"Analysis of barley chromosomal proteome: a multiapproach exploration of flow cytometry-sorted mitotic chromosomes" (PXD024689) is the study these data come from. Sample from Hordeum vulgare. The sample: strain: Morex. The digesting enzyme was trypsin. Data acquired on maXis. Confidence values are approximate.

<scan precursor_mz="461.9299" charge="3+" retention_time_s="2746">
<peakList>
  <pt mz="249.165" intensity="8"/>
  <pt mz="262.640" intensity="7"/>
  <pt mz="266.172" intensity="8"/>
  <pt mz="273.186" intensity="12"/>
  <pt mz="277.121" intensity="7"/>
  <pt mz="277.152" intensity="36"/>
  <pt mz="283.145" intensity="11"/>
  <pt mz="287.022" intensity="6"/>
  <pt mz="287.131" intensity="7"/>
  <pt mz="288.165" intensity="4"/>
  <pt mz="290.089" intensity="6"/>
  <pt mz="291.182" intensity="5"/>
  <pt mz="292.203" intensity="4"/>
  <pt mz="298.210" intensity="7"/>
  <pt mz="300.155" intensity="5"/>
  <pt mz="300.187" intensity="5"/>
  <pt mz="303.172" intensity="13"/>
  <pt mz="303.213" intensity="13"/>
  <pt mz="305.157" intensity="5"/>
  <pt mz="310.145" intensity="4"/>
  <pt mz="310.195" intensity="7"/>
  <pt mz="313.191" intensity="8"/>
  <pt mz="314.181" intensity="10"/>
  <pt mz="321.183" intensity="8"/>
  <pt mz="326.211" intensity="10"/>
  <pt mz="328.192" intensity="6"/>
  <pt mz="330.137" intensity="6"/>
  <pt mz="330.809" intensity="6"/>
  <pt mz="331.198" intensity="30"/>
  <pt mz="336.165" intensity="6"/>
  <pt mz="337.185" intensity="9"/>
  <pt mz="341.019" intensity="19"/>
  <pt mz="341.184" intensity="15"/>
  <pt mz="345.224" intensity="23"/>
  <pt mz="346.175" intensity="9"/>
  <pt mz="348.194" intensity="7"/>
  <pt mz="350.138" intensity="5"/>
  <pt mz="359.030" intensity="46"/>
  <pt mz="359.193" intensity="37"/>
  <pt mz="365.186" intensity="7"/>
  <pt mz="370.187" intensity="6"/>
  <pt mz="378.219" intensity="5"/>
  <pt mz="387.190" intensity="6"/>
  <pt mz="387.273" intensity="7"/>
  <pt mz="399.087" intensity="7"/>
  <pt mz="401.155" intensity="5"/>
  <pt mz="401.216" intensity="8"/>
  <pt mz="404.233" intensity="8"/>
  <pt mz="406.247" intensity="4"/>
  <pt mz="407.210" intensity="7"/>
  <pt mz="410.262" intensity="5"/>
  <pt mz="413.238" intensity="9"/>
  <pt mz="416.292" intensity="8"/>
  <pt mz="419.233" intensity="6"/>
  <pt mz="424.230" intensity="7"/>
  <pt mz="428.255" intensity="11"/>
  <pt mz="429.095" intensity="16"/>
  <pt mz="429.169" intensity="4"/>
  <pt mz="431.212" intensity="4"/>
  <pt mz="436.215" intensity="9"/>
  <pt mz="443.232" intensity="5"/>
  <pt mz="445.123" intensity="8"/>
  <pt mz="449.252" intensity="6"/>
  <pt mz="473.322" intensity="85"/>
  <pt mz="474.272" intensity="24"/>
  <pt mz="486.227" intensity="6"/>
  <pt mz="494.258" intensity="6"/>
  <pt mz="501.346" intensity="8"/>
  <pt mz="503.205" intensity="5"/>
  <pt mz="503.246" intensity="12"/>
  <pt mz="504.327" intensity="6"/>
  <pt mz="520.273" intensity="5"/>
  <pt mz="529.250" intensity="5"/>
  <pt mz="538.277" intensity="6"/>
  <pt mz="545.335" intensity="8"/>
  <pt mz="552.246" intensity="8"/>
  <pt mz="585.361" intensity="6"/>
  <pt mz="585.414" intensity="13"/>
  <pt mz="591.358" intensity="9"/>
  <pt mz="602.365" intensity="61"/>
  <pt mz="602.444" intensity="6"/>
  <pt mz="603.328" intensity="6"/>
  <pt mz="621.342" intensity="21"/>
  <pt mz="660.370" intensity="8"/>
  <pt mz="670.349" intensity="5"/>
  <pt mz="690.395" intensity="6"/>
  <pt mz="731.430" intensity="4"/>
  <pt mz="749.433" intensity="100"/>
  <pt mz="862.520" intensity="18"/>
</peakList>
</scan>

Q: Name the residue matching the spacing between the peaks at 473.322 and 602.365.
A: That is a gap of 129.043, so it matches glutamate (E) (residue mass 129.043).

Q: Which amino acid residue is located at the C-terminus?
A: K, that is, lysine.

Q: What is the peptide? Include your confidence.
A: YLSSALFEGLRK - 0.99

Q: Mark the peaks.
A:
m/z 749.433: y6+
m/z 473.322: y4+
m/z 602.365: y5+
m/z 359.193: internal-LSSA
m/z 277.152: b2+
m/z 862.520: y7+
m/z 303.213: y2+
m/z 346.175: b3-H2O+
m/z 416.292: y3+
m/z 419.233: internal-SALF
m/z 300.155: internal-EGL
m/z 731.430: y6-H2O+